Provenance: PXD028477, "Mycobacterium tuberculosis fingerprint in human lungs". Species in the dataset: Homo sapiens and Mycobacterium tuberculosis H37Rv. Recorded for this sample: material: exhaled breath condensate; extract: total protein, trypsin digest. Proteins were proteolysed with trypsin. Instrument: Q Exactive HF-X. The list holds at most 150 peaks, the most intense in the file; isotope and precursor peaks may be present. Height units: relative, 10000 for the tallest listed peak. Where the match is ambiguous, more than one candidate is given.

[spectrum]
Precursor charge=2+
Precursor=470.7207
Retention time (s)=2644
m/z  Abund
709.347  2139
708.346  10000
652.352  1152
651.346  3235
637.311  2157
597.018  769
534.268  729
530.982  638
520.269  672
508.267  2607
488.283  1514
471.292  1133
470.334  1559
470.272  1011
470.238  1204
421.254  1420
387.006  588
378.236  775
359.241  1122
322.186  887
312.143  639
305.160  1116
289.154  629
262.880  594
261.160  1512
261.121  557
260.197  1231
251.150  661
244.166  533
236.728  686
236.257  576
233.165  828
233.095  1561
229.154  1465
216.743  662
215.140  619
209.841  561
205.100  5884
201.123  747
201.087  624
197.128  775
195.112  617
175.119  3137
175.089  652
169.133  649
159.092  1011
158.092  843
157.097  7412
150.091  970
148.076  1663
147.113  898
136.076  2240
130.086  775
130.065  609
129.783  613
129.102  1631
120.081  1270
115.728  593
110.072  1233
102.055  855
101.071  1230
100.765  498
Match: TMAEWFR
Assignment confidence: firm, 99%
Molecular formula: C43H61N11O11S; Intensity explained: 38%; Bond coverage: 5 of 6; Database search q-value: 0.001; Observed mass: 939.427 Da; Specificity: one end was not made by the enzyme; Order taken from the database: T1-M2
Annotated peaks: 102.055 = imm E, 120.081 = imm F, 158.092 = y1-NH3, 159.092 = imm W, 175.119 = y1, 205.100 = a2, 233.095 = b2, 305.160 = y2-NH3, 322.186 = y2, 508.267 = y3, 637.311 = y4, 708.346 = y5, 709.347 = y5 M+1